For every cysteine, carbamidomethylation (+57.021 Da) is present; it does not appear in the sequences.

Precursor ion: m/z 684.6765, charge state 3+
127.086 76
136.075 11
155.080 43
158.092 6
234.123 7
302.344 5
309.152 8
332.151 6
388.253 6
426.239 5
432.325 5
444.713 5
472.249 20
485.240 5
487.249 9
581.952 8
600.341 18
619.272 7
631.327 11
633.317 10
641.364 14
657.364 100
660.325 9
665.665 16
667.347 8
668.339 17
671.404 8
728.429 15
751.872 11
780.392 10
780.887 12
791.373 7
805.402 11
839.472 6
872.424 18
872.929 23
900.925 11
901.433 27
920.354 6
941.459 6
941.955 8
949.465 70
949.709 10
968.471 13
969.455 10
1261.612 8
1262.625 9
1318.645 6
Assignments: y4 = 426.239, y6 +NQ = 668.339, y7 +H = 805.402, y8 +Y = 968.471, y11 +PPV = 1261.612, y11++ = 631.327, y12 +G = 1318.645, y14++ +PS = 751.872, y15++ +G = 780.392, y17++ +PS = 872.424, y18++ +G = 900.925, y19++ +P = 949.465, y20+++ +P = 665.665, b2 +GP = 155.080, b4 +PG = 309.152, b10 = 791.373, y1-NH3 = 158.092, b3-H2O = 234.123, a2 = 127.086, imm Y = 136.075, y15++ 13C = 780.887, y17++ 13C = 872.929, y11 13C = 1262.625
Leading candidate: GPPGPSGPSGPPVYHNQGPPR (confidence 0.90)
Modified residues: none
Elemental formula: C91H134N28O27
Explained intensity: 55%
Cleavages seen: 12 of 20
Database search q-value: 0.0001
Protein: Arginine/serine-rich protein PNISR (rsy-1, Q9U252)
Protein positions: 77-97

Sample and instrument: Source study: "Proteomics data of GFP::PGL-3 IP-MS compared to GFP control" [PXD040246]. In terms of species, the sample is from Caenorhabditis elegans. Sample details: material: embryos; treatment: heat stress (26 °C); extract: GFP-Trap immunoprecipitation. Proteolytic enzyme: trypsin. Instrument: Orbitrap Exploris 480, HCD.